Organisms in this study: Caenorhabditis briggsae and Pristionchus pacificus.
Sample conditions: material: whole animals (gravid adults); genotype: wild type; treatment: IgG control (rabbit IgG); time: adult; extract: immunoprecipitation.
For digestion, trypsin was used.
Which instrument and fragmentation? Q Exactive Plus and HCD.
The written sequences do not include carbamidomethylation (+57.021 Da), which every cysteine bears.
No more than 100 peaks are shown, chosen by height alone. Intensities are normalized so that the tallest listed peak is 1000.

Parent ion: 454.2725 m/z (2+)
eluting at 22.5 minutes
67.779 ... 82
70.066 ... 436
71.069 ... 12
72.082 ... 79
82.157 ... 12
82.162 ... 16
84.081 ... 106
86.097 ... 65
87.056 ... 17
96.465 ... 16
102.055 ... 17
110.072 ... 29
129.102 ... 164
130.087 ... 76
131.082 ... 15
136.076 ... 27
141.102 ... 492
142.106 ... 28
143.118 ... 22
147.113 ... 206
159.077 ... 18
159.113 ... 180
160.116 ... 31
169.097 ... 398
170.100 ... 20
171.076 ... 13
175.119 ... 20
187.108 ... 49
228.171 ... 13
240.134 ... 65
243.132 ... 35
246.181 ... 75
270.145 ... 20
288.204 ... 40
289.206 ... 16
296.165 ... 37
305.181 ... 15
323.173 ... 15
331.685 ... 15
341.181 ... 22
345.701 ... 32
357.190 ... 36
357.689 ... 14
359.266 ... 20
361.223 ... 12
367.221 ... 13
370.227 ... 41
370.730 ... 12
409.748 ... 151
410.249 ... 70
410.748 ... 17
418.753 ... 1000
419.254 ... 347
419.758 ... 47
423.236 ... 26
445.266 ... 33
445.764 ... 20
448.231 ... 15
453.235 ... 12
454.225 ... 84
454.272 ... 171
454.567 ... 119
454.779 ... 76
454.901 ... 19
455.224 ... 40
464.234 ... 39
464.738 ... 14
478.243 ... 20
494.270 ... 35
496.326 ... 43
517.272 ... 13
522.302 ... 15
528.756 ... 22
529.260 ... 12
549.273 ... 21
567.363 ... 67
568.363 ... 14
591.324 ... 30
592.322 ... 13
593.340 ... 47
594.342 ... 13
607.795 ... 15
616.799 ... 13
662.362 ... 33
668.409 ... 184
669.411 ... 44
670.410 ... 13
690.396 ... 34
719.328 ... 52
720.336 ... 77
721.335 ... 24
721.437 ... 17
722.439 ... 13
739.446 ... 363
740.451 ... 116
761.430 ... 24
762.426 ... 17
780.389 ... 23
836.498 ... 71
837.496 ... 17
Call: APATAHLVK [99%]
Modified residues: none
Elemental formula: C41H70N12O11
Cleavages seen: 8 of 8
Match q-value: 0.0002
Source protein: Large ribosomal subunit protein eL21 (WBGene00092054, A0A454XQ55)
Residues: 137-145
Species: Pristionchus pacificus
Precursor neutral mass: 906.530 Da
Interpreted peaks: 70.07 -> P immonium, 71.07 -> P immonium 13C, 72.08 -> V immonium, 84.08 -> K-NH3 immonium, 86.10 -> L/I immonium, 110.07 -> H immonium, 129.10 -> y_1-H2O, 130.09 -> y_1-NH3, 141.10 -> a_2, 142.11 -> a_2 13C, 147.11 -> y_1, 169.10 -> b_2, 170.10 -> b_2 13C, 228.17 -> y_2-H2O, 240.13 -> b_3, 246.18 -> y_2, 270.15 -> internal-PAT, 323.17 -> b_4-H2O, 331.69 -> b_7^2+, 341.18 -> b_4, 359.27 -> y_3, 361.22 -> y_7-H2O^2+, 370.23 -> y_7^2+, 370.73 -> y_7^2+ 13C, 409.75 -> y_8-H2O^2+, 410.25 -> y_8-H2O^2+ 13C, 410.75 -> y_8-H2O^2+ 13C2, 418.75 -> y_8^2+, 419.25 -> y_8^2+ 13C, 419.76 -> y_8^2+ 13C2, 423.24 -> internal-TAHL, 445.27 -> precursor-H2O^2+, 445.76 -> precursor-H2O^2+ 13C, 454.27 -> precursor^2+, 478.24 -> internal-PATAH, 496.33 -> y_4, 549.27 -> b_6, 567.36 -> y_5, 568.36 -> y_5 13C, 591.32 -> internal-PATAHL, 592.32 -> internal-PATAHL 13C, 662.36 -> b_7, 668.41 -> y_6, 669.41 -> y_6 13C, 670.41 -> y_6 13C2, 721.44 -> y_7-H2O, 722.44 -> y_7-H2O 13C, 739.45 -> y_7, 740.45 -> y_7 13C, 761.43 -> b_8, 762.43 -> b_8 13C, 836.50 -> y_8, 837.50 -> y_8 13C